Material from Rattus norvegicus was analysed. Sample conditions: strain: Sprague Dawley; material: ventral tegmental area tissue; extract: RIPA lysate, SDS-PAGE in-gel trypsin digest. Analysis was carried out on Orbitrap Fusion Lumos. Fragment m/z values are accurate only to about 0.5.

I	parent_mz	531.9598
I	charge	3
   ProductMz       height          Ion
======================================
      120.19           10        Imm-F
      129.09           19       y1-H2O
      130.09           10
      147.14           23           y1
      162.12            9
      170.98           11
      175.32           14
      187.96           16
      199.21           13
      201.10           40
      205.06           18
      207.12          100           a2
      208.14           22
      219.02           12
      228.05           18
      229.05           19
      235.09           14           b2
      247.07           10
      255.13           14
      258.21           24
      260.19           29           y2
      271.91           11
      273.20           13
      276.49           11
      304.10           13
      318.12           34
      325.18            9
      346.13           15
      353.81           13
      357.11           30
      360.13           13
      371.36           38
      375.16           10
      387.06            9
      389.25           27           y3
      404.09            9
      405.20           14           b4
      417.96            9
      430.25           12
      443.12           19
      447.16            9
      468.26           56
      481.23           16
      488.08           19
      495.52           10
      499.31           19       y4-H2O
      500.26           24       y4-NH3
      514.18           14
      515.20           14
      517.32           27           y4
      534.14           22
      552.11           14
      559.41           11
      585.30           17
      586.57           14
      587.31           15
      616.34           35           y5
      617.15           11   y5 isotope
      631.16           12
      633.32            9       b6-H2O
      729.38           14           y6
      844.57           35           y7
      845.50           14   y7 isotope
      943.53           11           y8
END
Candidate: SFLGM(ox)VVDIVQELK
Confidence in the match: almost certain
Modified residues: oxidation on M5
Molecular formula: C72H120N16O22S
Calculated mass: 1592.8484 Da
Mass error: +5.8 ppm
Backbone bonds with an ion: 10 of 13
Protein match: Pyridoxal kinase (Pdxk, O35331)
Position in protein: 89-102
Neutral mass: 1592.858 Da
Order taken from the database: S1-F2, L3-G4, M5-V6